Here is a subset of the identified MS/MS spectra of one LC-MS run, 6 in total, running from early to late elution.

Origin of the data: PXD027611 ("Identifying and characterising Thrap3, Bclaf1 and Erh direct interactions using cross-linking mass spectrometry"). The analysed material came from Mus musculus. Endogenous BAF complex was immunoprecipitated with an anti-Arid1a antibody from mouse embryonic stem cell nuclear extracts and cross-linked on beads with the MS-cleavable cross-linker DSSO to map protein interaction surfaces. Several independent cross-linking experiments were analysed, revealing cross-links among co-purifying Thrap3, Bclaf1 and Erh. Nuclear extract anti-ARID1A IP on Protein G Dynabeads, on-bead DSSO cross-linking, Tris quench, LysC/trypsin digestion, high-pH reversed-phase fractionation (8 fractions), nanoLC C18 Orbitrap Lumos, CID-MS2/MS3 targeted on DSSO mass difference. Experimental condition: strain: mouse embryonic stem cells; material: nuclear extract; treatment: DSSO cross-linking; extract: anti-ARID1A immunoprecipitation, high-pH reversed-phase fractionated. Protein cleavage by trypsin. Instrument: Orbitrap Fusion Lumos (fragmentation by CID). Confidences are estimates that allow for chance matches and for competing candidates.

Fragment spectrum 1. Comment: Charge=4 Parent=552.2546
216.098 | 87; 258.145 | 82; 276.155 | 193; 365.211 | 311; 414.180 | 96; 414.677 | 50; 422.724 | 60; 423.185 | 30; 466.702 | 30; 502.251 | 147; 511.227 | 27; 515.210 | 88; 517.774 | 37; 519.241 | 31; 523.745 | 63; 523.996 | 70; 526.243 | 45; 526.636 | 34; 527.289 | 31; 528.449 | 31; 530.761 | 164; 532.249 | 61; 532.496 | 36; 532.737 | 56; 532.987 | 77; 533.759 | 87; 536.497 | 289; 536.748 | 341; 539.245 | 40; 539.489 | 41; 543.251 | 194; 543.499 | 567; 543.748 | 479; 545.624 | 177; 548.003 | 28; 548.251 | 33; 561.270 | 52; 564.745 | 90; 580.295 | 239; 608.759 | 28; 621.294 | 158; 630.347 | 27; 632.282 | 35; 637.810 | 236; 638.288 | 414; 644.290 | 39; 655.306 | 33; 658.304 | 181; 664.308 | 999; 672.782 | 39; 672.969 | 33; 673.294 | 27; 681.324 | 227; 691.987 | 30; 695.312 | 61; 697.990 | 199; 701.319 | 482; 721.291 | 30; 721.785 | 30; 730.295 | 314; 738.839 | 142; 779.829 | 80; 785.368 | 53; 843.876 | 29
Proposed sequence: NTEKEQDSDVSEDVKPEEK
Posterior probability: 0.99
Other contenders: none close
Mods: none | Species: Mus musculus | Stretches of unproven order: K4-Q6, S11-E12, P16-E17, E18-K19
Peak assignments:
216.098 | 87 b2; 258.145 | 82 y2-H2O; 276.155 | 193 y2; 365.211 | 311 y6^2; 414.180 | 96 b7-H2O^2; 414.677 | 50 b7-NH3^2; 422.724 | 60 y7^2; 423.185 | 30 b7^2; 466.702 | 30 b8^2; 502.251 | 147 y4; 511.227 | 27 ?; 515.210 | 88 b9-H2O^2; 517.774 | 37 ?; 519.241 | 31 ?; 523.745 | 63 y18^4; 523.996 | 70 y18^4 M+1; 526.243 | 45 ?; 526.636 | 34 ?; 527.289 | 31 ?; 528.449 | 31 ?; 530.761 | 164 y9^2; 532.249 | 61 ?; 532.496 | 36 ?; 532.737 | 56 ?; 532.987 | 77 ?; 533.759 | 87 ?; 536.497 | 289 ?; 536.748 | 341 ?; 539.245 | 40 ?; 539.489 | 41 ?; 543.251 | 194 ?; 543.499 | 567 ?; 543.748 | 479 ?; 545.624 | 177 ?; 548.003 | 28 precursor-NH3^4; 548.251 | 33 precursor-NH3^4 M+1; 561.270 | 52 ?; 564.745 | 90 b10-H2O^2; 580.295 | 239 y10^2; 608.759 | 28 ?; 621.294 | 158 y16^3; 630.347 | 27 y5; 632.282 | 35 ?; 637.810 | 236 y11^2; 638.288 | 414 ?; 644.290 | 39 b17^3; 655.306 | 33 ?; 658.304 | 181 ?; 664.308 | 999 y17^3; 672.782 | 39 b12-H2O^2; 672.969 | 33 ?; 673.294 | 27 ?; 681.324 | 227 y12^2; 691.987 | 30 ?; 695.312 | 61 ?; 697.990 | 199 y18^3; 701.319 | 482 ?; 721.291 | 30 ?; 721.785 | 30 ?; 730.295 | 314 b13-H2O^2; 738.839 | 142 y13^2; 779.829 | 80 b14-H2O^2; 785.368 | 53 ?; 843.876 | 29 b15-H2O^2

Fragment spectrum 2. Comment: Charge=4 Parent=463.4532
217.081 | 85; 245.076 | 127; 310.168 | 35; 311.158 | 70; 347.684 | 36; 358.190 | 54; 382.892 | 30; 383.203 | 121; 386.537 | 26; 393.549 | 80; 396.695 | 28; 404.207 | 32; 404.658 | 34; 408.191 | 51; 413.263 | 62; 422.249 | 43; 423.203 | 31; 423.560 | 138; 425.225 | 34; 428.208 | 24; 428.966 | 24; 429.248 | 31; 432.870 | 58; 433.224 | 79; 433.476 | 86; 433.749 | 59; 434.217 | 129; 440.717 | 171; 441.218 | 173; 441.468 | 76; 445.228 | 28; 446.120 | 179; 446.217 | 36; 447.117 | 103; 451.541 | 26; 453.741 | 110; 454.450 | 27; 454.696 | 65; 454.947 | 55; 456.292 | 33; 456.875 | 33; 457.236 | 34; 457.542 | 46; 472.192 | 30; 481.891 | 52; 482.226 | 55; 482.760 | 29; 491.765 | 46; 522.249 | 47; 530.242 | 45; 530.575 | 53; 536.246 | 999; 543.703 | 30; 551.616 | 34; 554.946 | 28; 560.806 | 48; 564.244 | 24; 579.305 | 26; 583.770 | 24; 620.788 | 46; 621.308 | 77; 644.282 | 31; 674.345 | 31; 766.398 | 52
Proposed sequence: DEYREDYDAGRGGYGK
Posterior probability: 0.90
Other contenders: none close
Mods: none | Species: Mus musculus | Stretches of unproven order: D1-E2, E5-D6, G10-K16
Peak assignments:
217.081 | 85 a2; 245.076 | 127 b2; 310.168 | 35 ?; 311.158 | 70 ?; 347.684 | 36 y7^2; 358.190 | 54 ?; 382.892 | 30 ?; 383.203 | 121 y8^2; 386.537 | 26 ?; 393.549 | 80 ?; 396.695 | 28 ?; 404.207 | 32 ?; 404.658 | 34 b6^2; 408.191 | 51 ?; 413.263 | 62 ?; 422.249 | 43 ?; 423.203 | 31 ?; 423.560 | 138 ?; 425.225 | 34 ?; 428.208 | 24 ?; 428.966 | 24 ?; 429.248 | 31 ?; 432.870 | 58 ?; 433.224 | 79 ?; 433.476 | 86 ?; 433.749 | 59 ?; 434.217 | 129 int. RGGY; 440.717 | 171 y9^2; 441.218 | 173 y9^2 M+1; 441.468 | 76 ?; 445.228 | 28 ?; 446.120 | 179 ?; 446.217 | 36 ?; 447.117 | 103 ?; 451.541 | 26 ?; 453.741 | 110 ?; 454.450 | 27 ?; 454.696 | 65 ?; 454.947 | 55 ?; 456.292 | 33 ?; 456.875 | 33 ?; 457.236 | 34 ?; 457.542 | 46 ?; 472.192 | 30 ?; 481.891 | 52 y13^3; 482.226 | 55 y13^3 M+1; 482.760 | 29 ?; 491.765 | 46 ?; 522.249 | 47 y10^2; 530.242 | 45 ?; 530.575 | 53 ?; 536.246 | 999 y14^3; 543.703 | 30 b8^2; 551.616 | 34 ?; 554.946 | 28 ?; 560.806 | 48 ?; 564.244 | 24 b4; 579.305 | 26 ?; 583.770 | 24 ?; 620.788 | 46 ?; 621.308 | 77 ?; 644.282 | 31 y12^2; 674.345 | 31 ?; 766.398 | 52 ?

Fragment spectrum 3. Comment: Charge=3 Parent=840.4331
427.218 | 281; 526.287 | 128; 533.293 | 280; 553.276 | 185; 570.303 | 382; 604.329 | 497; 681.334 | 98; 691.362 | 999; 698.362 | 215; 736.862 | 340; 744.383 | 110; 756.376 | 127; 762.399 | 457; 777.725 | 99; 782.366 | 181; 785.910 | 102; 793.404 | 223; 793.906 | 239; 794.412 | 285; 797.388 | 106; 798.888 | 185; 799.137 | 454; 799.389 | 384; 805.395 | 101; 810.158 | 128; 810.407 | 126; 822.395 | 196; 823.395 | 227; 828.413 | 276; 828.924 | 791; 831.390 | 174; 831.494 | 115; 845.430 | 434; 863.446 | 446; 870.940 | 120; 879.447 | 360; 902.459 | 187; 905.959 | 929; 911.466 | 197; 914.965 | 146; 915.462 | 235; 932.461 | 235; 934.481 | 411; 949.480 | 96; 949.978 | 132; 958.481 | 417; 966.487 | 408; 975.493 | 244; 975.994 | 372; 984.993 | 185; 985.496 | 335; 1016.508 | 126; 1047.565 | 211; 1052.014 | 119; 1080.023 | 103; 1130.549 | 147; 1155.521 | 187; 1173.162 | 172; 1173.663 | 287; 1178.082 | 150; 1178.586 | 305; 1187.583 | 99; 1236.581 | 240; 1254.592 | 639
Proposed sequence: GLWNVQFSPTDQVLATASADGTIK
Posterior probability: 0.99
Other contenders: none close
Mods: none | Species: Mus musculus | Stretches of unproven order: G1-V5, P9-V13, D20-K24
Peak assignments:
427.218 | 281 ?; 526.287 | 128 ?; 533.293 | 280 y5; 553.276 | 185 b5-NH3; 570.303 | 382 b5; 604.329 | 497 y6; 681.334 | 98 b6-NH3; 691.362 | 999 y7; 698.362 | 215 b6; 736.862 | 340 ?; 744.383 | 110 y8-H2O; 756.376 | 127 ?; 762.399 | 457 y8; 777.725 | 99 ?; 782.366 | 181 ?; 785.910 | 102 ?; 793.404 | 223 ?; 793.906 | 239 ?; 794.412 | 285 y16^2; 797.388 | 106 ?; 798.888 | 185 ?; 799.137 | 454 ?; 799.389 | 384 ?; 805.395 | 101 ?; 810.158 | 128 ?; 810.407 | 126 ?; 822.395 | 196 ?; 823.395 | 227 ?; 828.413 | 276 ?; 828.924 | 791 y17-H2O^2; 831.390 | 174 ?; 831.494 | 115 ?; 845.430 | 434 b7; 863.446 | 446 y9; 870.940 | 120 ?; 879.447 | 360 ?; 902.459 | 187 y18-H2O^2; 905.959 | 929 ?; 911.466 | 197 y18^2; 914.965 | 146 ?; 915.462 | 235 ?; 932.461 | 235 b8; 934.481 | 411 y10; 949.480 | 96 ?; 949.978 | 132 ?; 958.481 | 417 ?; 966.487 | 408 y19-H2O^2; 975.493 | 244 y19^2; 975.994 | 372 y19^2 M+1; 984.993 | 185 ?; 985.496 | 335 ?; 1016.508 | 126 y20-NH3^2; 1047.565 | 211 y11; 1052.014 | 119 ?; 1080.023 | 103 ?; 1130.549 | 147 ?; 1155.521 | 187 ?; 1173.162 | 172 ?; 1173.663 | 287 ?; 1178.082 | 150 ?; 1178.586 | 305 ?; 1187.583 | 99 ?; 1236.581 | 240 ?; 1254.592 | 639 ?

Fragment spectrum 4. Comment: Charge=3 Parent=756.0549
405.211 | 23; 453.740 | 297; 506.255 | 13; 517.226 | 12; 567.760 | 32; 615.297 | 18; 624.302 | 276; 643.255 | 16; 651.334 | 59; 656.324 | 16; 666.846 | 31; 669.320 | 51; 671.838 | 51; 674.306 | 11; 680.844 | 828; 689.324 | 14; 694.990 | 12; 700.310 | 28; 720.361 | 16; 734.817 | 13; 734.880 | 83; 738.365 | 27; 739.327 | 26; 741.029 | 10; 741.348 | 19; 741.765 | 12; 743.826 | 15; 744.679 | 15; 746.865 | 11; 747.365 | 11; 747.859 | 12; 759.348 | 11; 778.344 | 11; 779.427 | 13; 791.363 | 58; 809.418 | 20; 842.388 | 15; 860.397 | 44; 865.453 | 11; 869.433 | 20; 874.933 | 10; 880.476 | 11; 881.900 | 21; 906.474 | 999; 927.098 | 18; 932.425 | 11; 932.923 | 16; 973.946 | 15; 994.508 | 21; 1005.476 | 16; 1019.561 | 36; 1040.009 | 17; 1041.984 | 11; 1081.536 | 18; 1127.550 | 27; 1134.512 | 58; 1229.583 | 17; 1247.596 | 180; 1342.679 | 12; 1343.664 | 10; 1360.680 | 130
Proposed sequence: ELFQEMNIELIPPYMIASK
Posterior probability: 0.90
Other contenders: none close
Mods: none | Species: Mus musculus | Stretches of unproven order: E1-M6, N7-I8, P13-K19
Peak assignments:
405.211 | 23 y7^2; 453.740 | 297 y8^2; 506.255 | 13 ?; 517.226 | 12 ?; 567.760 | 32 ?; 615.297 | 18 ?; 624.302 | 276 ?; 643.255 | 16 ?; 651.334 | 59 ?; 656.324 | 16 ?; 666.846 | 31 ?; 669.320 | 51 ?; 671.838 | 51 ?; 674.306 | 11 ?; 680.844 | 828 ?; 689.324 | 14 ?; 694.990 | 12 ?; 700.310 | 28 ?; 720.361 | 16 ?; 734.817 | 13 ?; 734.880 | 83 ?; 738.365 | 27 ?; 739.327 | 26 ?; 741.029 | 10 ?; 741.348 | 19 ?; 741.765 | 12 ?; 743.826 | 15 ?; 744.679 | 15 ?; 746.865 | 11 ?; 747.365 | 11 ?; 747.859 | 12 ?; 759.348 | 11 ?; 778.344 | 11 b6; 779.427 | 13 ?; 791.363 | 58 ?; 809.418 | 20 y7; 842.388 | 15 ?; 860.397 | 44 ?; 865.453 | 11 ?; 869.433 | 20 ?; 874.933 | 10 ?; 880.476 | 11 ?; 881.900 | 21 ?; 906.474 | 999 y8; 927.098 | 18 ?; 932.425 | 11 ?; 932.923 | 16 ?; 973.946 | 15 ?; 994.508 | 21 ?; 1005.476 | 16 b8; 1019.561 | 36 y9; 1040.009 | 17 ?; 1041.984 | 11 ?; 1081.536 | 18 ?; 1127.550 | 27 ?; 1134.512 | 58 b9; 1229.583 | 17 b10-H2O; 1247.596 | 180 b10; 1342.679 | 12 b11-H2O; 1343.664 | 10 b11-NH3; 1360.680 | 130 b11

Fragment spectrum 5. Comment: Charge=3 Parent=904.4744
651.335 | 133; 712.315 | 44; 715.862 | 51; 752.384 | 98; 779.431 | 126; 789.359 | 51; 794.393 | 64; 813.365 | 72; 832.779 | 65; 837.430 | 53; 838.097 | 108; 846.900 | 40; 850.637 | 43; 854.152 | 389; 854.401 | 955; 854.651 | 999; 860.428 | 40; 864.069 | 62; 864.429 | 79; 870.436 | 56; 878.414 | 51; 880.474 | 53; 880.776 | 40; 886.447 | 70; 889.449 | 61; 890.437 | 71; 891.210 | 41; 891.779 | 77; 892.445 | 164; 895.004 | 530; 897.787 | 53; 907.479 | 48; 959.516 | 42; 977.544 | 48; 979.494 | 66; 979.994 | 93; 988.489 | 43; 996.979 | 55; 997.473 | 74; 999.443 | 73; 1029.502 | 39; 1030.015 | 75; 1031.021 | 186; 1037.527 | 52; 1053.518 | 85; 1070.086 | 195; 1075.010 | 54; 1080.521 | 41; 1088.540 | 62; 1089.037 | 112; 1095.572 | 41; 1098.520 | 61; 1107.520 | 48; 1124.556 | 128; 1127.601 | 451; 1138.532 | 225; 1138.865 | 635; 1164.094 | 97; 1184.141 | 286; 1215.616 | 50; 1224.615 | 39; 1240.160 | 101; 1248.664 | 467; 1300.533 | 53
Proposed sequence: SQEIDGQALLLLKEEHLMSAMNIK
Posterior probability: 0.90
Other contenders: none close
Mods: none | Species: Mus musculus | Stretches of unproven order: S1-Q2, G6-Q7, A8-L12, K13-H16, M18-K24
Peak assignments:
651.335 | 133 ?; 712.315 | 44 ?; 715.862 | 51 y12^2; 752.384 | 98 ?; 779.431 | 126 ?; 789.359 | 51 ?; 794.393 | 64 y7; 813.365 | 72 ?; 832.779 | 65 y22^3; 837.430 | 53 ?; 838.097 | 108 ?; 846.900 | 40 ?; 850.637 | 43 ?; 854.152 | 389 ?; 854.401 | 955 ?; 854.651 | 999 ?; 860.428 | 40 ?; 864.069 | 62 ?; 864.429 | 79 ?; 870.436 | 56 ?; 878.414 | 51 ?; 880.474 | 53 ?; 880.776 | 40 ?; 886.447 | 70 ?; 889.449 | 61 ?; 890.437 | 71 y8-NH3; 891.210 | 41 ?; 891.779 | 77 ?; 892.445 | 164 ?; 895.004 | 530 ?; 897.787 | 53 ?; 907.479 | 48 y8; 959.516 | 42 b17^2; 977.544 | 48 y17^2; 979.494 | 66 ?; 979.994 | 93 ?; 988.489 | 43 ?; 996.979 | 55 ?; 997.473 | 74 ?; 999.443 | 73 ?; 1029.502 | 39 ?; 1030.015 | 75 ?; 1031.021 | 186 ?; 1037.527 | 52 b10-H2O; 1053.518 | 85 ?; 1070.086 | 195 y19^2; 1075.010 | 54 ?; 1080.521 | 41 ?; 1088.540 | 62 ?; 1089.037 | 112 ?; 1095.572 | 41 b20-NH3^2; 1098.520 | 61 ?; 1107.520 | 48 ?; 1124.556 | 128 ?; 1127.601 | 451 y20^2; 1138.532 | 225 ?; 1138.865 | 635 ?; 1164.094 | 97 ?; 1184.141 | 286 y21^2; 1215.616 | 50 ?; 1224.615 | 39 ?; 1240.160 | 101 y22-NH3^2; 1248.664 | 467 y22^2; 1300.533 | 53 ?

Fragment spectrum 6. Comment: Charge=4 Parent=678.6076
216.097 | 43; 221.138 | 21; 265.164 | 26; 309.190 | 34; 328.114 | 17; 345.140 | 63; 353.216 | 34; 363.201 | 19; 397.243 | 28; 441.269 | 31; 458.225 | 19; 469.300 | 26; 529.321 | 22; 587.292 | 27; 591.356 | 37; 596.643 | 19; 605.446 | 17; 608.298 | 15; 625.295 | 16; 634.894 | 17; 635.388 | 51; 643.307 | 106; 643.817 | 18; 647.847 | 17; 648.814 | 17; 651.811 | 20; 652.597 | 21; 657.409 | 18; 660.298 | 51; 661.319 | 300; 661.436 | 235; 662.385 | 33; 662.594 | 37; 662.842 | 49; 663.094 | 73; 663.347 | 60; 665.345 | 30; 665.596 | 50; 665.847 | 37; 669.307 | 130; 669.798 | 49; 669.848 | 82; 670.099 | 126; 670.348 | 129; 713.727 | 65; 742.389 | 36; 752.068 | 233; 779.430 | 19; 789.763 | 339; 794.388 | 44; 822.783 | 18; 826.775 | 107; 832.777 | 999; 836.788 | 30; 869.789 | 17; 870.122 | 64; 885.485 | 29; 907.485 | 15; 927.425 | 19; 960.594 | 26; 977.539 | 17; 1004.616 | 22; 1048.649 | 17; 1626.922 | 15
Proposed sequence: SQEIDGQALLLLKEEHLMSAMNIK
Posterior probability: 0.90
Other contenders: none close
Mods: none | Species: Mus musculus | Stretches of unproven order: S1-Q2, G6-Q7, A8-L9, L10-K13, E15-L17, S19-K24
Peak assignments:
216.097 | 43 b2; 221.138 | 21 ?; 265.164 | 26 ?; 309.190 | 34 ?; 328.114 | 17 b3-NH3; 345.140 | 63 b3; 353.216 | 34 ?; 363.201 | 19 ?; 397.243 | 28 ?; 441.269 | 31 ?; 458.225 | 19 b4; 469.300 | 26 ?; 529.321 | 22 ?; 587.292 | 27 y10^2; 591.356 | 37 ?; 596.643 | 19 ?; 605.446 | 17 ?; 608.298 | 15 ?; 625.295 | 16 ?; 634.894 | 17 ?; 635.388 | 51 ?; 643.307 | 106 ?; 643.817 | 18 ?; 647.847 | 17 ?; 648.814 | 17 ?; 651.811 | 20 y11^2; 652.597 | 21 ?; 657.409 | 18 ?; 660.298 | 51 ?; 661.319 | 300 ?; 661.436 | 235 ?; 662.385 | 33 ?; 662.594 | 37 ?; 662.842 | 49 ?; 663.094 | 73 ?; 663.347 | 60 y6; 665.345 | 30 ?; 665.596 | 50 ?; 665.847 | 37 ?; 669.307 | 130 ?; 669.798 | 49 ?; 669.848 | 82 ?; 670.099 | 126 ?; 670.348 | 129 ?; 713.727 | 65 y19^3; 742.389 | 36 ?; 752.068 | 233 y20^3; 779.430 | 19 ?; 789.763 | 339 y21^3; 794.388 | 44 y7; 822.783 | 18 ?; 826.775 | 107 ?; 832.777 | 999 y22^3; 836.788 | 30 ?; 869.789 | 17 ?; 870.122 | 64 ?; 885.485 | 29 y15^2; 907.485 | 15 ?; 927.425 | 19 ?; 960.594 | 26 ?; 977.539 | 17 y17^2; 1004.616 | 22 ?; 1048.649 | 17 ?; 1626.922 | 15 ?